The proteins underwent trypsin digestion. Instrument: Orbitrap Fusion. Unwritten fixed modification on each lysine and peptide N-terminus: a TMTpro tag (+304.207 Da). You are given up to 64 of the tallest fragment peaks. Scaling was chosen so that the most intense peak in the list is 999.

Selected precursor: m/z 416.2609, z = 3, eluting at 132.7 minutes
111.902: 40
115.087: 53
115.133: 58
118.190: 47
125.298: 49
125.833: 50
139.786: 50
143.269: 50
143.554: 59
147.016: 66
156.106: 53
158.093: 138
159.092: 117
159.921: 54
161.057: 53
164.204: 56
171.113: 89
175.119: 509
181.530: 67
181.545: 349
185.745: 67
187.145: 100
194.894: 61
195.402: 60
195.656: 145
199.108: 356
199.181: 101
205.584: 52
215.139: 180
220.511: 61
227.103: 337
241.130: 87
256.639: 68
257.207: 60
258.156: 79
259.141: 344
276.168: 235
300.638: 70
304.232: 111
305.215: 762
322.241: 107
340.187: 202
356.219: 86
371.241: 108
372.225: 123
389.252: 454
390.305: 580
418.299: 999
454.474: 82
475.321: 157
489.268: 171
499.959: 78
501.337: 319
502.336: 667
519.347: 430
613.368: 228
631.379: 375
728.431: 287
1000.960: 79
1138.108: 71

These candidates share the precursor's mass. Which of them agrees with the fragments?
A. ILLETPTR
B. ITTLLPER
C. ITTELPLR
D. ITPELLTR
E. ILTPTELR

Pick D, ITPELLTR. b and y ions that find a matching peak: 3 for A, 4 for B, 4 for C, 8 for D and 2 for E.

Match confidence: 0.99
Peak annotations: y1-NH3 at 158.093, internal-TP-CO at 171.113, y1 at 175.119, internal-LT-CO at 187.145, internal-TP at 199.108, internal-LT at 215.139, internal-PE at 227.103, y2-H2O at 258.156, y2-NH3 at 259.141, y2 at 276.168, cleaved tag at 305.215, internal-PEL at 340.187, internal-ELL at 356.219, y3-H2O at 371.241, y3-NH3 at 372.225, y3 at 389.252, a1 at 390.305, b1 at 418.299, b2-H2O at 501.337, y4 at 502.336, b2 at 519.347, y5-H2O at 613.368, y5 at 631.379, y6 at 728.431